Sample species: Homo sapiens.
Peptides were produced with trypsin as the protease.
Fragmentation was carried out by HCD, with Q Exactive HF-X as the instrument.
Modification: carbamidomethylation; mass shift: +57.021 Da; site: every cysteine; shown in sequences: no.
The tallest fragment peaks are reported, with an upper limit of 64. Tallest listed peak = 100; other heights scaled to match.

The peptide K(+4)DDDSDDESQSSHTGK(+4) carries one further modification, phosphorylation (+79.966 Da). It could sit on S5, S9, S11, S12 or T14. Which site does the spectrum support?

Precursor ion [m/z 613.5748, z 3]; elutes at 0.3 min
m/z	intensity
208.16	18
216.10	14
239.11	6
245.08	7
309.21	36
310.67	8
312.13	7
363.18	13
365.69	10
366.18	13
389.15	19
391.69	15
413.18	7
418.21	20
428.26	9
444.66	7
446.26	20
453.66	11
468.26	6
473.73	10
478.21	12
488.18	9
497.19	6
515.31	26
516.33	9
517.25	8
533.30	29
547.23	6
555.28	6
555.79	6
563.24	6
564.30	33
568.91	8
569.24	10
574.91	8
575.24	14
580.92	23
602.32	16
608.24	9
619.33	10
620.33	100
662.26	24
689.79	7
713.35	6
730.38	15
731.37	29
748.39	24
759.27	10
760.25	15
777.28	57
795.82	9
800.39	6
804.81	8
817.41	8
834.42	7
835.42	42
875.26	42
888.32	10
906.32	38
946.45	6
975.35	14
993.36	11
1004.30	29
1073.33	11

Fits S5, not S9: y8 at 835.42, b7 at 875.26 and b8 at 1004.30. The site that agrees with y6 at 620.33, y8 at 835.42 and b7 at 875.26 is S5 and not S11. Placement on S5 fits y6 at 620.33, y8 at 835.42 and b7 at 875.26; placement on S12 does not. The residue carrying it is S5: K(+4)DDDS(ph)DDESQSSHTGK(+4).

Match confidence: confident, 99%
Assignments:
  208.16 y2
  216.10 SQ internal
  239.11 HT internal
  245.08 DE internal
  309.21 y3
  310.67 y6(2+)
  312.13 SSH internal
  363.18 b3
  365.69 y7-H2O(2+)
  366.18 y7-NH3(2+)
  389.15 b7-H3PO4(2+)
  413.18 SSHT internal
  418.21 y8(2+)
  428.26 y4-H2O
  446.26 y4
  453.66 b8-H3PO4(2+)
  473.73 y9-H2O(2+)
  478.21 b4
  497.19 b9-H3PO4(2+)
  533.30 y5
  547.23 b5-H3PO4
  580.92 precursor-H3PO4(3+)
  602.32 y6-H2O
  620.33 y6
  662.26 b6-H3PO4
  689.79 y13-H3PO4(2+)
  730.38 y7-H2O
  731.37 y7-NH3
  748.39 y7
  777.28 b7-H3PO4
  795.82 b15-H3PO4(2+)
  804.81 y15-H3PO4(2+)
  817.41 y8-H2O
  835.42 y8
  875.26 b7
  906.32 b8-H3PO4
  946.45 y9-H2O
  993.36 b9-H3PO4
  1004.30 b8
  1073.33 b9-H2O